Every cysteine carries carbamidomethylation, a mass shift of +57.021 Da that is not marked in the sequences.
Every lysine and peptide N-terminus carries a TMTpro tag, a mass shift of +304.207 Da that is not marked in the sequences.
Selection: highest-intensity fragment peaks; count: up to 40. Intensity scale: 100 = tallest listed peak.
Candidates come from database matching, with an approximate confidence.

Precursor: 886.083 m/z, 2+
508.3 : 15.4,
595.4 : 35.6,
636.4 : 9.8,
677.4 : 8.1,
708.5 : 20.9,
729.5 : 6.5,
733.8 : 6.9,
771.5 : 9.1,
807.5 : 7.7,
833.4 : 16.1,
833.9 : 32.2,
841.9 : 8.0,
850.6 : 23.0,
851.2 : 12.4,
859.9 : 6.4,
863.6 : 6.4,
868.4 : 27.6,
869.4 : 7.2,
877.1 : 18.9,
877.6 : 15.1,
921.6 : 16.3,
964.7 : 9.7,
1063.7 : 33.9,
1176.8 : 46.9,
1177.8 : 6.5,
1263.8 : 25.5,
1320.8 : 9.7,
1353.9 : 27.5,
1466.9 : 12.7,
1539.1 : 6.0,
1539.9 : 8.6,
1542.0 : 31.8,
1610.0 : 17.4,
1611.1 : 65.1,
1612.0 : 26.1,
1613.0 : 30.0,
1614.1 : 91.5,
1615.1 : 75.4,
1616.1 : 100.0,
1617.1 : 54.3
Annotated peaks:
508.3 y2
595.4 y3
708.5 y4
807.5 y5
921.6 y6
1353.9 y7
677.4 y7^2+
850.6 b2
964.7 b3
1063.7 b4
1176.8 b5
1263.8 b6
1320.8 b7
877.1 parent-18^2+
1177.8 b5 M+1
Candidates, best first:
#1 LKNVLSGK, 99%
Mods: only the fixed ones | Intensity explained: 31% | Backbone bonds with an ion: 7 of 7 | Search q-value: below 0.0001 | Protein match: Elongation factor P (efp, A0A291Q3W2) | Order taken from the database: none

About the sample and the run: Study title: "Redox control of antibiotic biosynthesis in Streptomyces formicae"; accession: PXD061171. The material is from Streptomyces formicae. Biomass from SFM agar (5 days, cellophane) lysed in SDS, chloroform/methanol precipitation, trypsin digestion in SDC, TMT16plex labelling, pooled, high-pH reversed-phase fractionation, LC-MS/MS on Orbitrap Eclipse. Conditions of this sample: material: whole-cell biomass; medium: SFM agar; time: 5 days growth. Digestion protease: trypsin. The spectra come from Orbitrap Eclipse, and fragmentation was by CID. Fragments were measured at unit resolution, so match them within 0.5 m/z.